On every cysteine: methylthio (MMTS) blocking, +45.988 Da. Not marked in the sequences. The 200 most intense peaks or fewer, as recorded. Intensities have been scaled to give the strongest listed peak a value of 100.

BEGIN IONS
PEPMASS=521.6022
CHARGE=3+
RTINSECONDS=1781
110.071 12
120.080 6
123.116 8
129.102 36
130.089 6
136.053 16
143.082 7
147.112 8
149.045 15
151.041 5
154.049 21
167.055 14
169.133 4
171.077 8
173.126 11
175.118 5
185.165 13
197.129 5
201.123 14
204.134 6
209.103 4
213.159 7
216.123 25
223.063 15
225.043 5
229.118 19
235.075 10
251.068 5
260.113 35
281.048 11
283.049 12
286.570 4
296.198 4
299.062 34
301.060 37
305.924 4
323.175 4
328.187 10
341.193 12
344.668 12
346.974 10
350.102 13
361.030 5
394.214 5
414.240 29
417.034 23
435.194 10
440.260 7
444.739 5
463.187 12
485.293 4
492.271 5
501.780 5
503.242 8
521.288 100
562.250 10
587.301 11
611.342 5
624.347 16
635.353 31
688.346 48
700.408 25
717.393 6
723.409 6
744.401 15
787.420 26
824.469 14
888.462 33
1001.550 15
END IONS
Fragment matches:
110.071 imm. H
129.102 y1-18
147.112 y1
171.077 b2-64
204.134 y2
235.075 b2
328.187 DIV internal
341.193 y3
350.102 b3
394.214 y7(2+)
435.194 a4
440.260 y4
444.739 y8(2+)
463.187 b4
492.271 y9-18(2+)
562.250 b5
587.301 y5
611.342 b6-64
624.347 y6-64
688.346 y6
787.420 y7
824.469 y8-64
888.462 y8
1001.550 y9
Proposed peptide: SM[+15.9949]DIVLTVTM[+15.9949]VHGK 99%
Mods: oxidation on M2 and oxidation on M10
Formula: C66H115N17O22S2
Monoisotopic mass: 1561.7844 Da
Error: +0.2 ppm
Measured neutral mass: 1561.785 Da

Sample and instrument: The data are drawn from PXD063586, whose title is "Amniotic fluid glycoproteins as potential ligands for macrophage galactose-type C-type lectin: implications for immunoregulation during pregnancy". Sample species: Homo sapiens. Conditions of this sample: material: amniotic fluid. Proteins were cut into peptides with trypsin. These spectra were measured on Orbitrap Exploris 480.